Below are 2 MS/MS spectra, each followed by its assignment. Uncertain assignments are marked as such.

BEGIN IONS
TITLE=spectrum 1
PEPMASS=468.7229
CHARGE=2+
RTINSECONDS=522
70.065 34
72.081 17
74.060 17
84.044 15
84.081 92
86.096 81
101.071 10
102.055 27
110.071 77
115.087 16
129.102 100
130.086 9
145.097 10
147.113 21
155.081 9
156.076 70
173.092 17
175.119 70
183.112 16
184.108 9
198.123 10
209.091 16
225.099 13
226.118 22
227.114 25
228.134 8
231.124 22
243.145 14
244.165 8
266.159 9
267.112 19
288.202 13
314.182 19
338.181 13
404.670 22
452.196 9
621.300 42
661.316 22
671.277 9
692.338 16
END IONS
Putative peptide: KHEWEAH 0.95
PTMs: none | Monoisotopic mass: 935.4250 Da | Taxon: Mus musculus | Peptide ends: one end was not made by the enzyme
Peak annotations:
- Imm-E-H2O, 84.044
- Imm-K-NH3, 84.081
- Imm-E, 102.055
- Imm-H, 110.071
- y1, 156.076
- y2, 227.114
- b2, 266.159
- y6(2+), 404.670
- y5, 671.277

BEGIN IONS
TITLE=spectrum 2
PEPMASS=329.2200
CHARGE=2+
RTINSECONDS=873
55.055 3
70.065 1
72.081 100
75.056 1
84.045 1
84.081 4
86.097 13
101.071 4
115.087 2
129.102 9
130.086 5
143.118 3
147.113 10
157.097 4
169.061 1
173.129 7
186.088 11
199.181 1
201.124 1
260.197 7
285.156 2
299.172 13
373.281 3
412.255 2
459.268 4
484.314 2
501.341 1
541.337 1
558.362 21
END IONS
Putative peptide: GVAVALK 0.25
Peak annotations:
- Imm-V, 72.081
- Imm-K-NH3, 84.081
- Imm-L/I, 86.097
- a2, 129.102
- y1-NH3, 130.086
- y1, 147.113
- b2, 157.097
- y2, 260.197
- y5-NH3, 484.314
- y5, 501.341

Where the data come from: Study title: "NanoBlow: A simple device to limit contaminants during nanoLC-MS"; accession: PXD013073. Taxon: Mus musculus. Whole mouse brain lysed in SDC, reduced/alkylated, trypsin digested, HLB-SPE cleanup; Easy-nLC 1000 with 7 cm C18-AQ column, 12 or 120 min gradients, Q Exactive positive mode, top-15 DDA HCD. Proteins were cut into peptides with trypsin. Mass spectrometer: Q Exactive. Fragmentation method: HCD.